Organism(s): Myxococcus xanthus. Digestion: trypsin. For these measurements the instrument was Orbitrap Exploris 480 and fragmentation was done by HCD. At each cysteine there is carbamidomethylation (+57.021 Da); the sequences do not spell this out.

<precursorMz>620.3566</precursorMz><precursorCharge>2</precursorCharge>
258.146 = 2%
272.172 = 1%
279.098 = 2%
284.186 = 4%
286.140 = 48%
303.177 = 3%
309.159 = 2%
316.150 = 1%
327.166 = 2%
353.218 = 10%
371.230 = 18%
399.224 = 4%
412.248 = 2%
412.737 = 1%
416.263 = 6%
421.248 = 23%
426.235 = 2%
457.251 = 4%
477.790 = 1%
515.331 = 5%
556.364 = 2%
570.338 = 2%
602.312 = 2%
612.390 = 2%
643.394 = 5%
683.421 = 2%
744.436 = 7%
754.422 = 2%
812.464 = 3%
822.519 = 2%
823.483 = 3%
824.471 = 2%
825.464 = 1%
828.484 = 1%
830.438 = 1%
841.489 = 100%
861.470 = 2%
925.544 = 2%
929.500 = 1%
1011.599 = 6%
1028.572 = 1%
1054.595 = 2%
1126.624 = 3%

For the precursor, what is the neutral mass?
Using (m/z − 1.00728) × 2, the mass is 1238.699 Da.

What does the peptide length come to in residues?
Number of residues: 12.

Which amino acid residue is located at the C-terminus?
R, arginine.

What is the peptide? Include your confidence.
LDGLPTQVLAGR
Confidence: secure, 99%

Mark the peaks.
y3 at 303.177, y4 at 416.263, y5 at 515.331, y6 at 643.394, y7 at 744.436, y8 at 841.489, y8²⁺ at 421.248, y9²⁺ at 477.790, y10 at 1011.599, y11 at 1126.624, b3 at 286.140, b4 at 399.224, y8-H2O at 823.483, y8-H2O²⁺ at 412.248, y8-NH3²⁺ at 412.737, a3 at 258.146, a4 at 371.230, int PTQ-H2O at 309.159, int PTQ at 327.166, int PTQV at 426.235

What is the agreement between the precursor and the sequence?
+0.3 ppm, based on a calculated m/z of 620.3564.